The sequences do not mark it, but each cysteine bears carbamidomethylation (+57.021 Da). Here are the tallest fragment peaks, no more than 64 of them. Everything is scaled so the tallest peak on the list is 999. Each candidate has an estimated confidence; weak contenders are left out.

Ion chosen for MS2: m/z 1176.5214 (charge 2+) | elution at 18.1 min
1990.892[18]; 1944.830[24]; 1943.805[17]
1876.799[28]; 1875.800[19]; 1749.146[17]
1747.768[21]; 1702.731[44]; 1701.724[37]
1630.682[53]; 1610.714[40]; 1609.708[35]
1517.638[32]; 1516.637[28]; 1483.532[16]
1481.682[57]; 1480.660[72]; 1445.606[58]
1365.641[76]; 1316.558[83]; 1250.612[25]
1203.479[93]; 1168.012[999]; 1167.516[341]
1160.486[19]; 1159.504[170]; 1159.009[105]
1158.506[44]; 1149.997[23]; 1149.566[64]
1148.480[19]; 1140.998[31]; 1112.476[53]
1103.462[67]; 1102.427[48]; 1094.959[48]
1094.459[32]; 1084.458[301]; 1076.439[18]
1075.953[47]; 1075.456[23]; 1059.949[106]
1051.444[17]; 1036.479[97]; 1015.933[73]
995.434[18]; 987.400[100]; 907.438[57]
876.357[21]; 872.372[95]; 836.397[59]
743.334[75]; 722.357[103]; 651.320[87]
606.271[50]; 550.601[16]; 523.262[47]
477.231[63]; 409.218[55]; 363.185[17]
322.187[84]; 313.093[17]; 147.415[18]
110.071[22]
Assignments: 363.185 (y3 +ESK), 477.231 (y4 +N), 606.271 (y5 +E), 743.334 (y6 +H), 872.372 (y7 +E), 987.400 (y8 +D), 1102.427 (y9 +D), 1203.479 (y10 +T), 1316.558 (y11 +L), 1445.606 (y12 +E), 1516.637 (y13 +A), 1630.682 (y14 +N), 1701.724 (y15 +A), 1943.805 (y17 +NQ), 1015.933 (y18²⁺ +S), 1084.458 (y19²⁺ +H), 1140.998 (y20²⁺ +L), 322.187 (b3 +ALH), 409.218 (b4 +S), 523.262 (b5 +N), 651.320 (b6 +Q), 722.357 (b7 +A), 836.397 (b8 +N), 907.438 (b9 +A), 1036.479 (b10 +E), 1149.566 (b11 +L), 1250.612 (b12 +T), 1365.641 (b13 +D), 1480.660 (b14 +D), 1609.708 (b15 +E), 1875.800 (b17 +HE), 995.434 (b18²⁺ +N), 1059.949 (b19²⁺ +E), 1103.462 (b20²⁺ +S), 1075.456 (y19-H2O²⁺), 1075.953 (y19-NH3²⁺), 1051.444 (b19-NH3²⁺), 1094.459 (b20-H2O²⁺), 1094.959 (b20-NH3²⁺), 1167.516 (precursor-H2O²⁺), 1168.012 (precursor-NH3²⁺), 110.071 (imm H), 1517.638 (y13 13C), 1610.714 (b15 13C), 1702.731 (y15 13C), 1876.799 (b17 13C)
Rank 1: ALHSNQANAELTDDEHENESK
Conf.: 99%
Modifications: none
Elemental formula: C94H146N30O41
Precursor error: +0.9 ppm
Intensity explained: 85%
Stretches of unproven order: none

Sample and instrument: Experimental condition: run type: standard. Fragmentation | HCD. Origin: chemical peptide synthesis.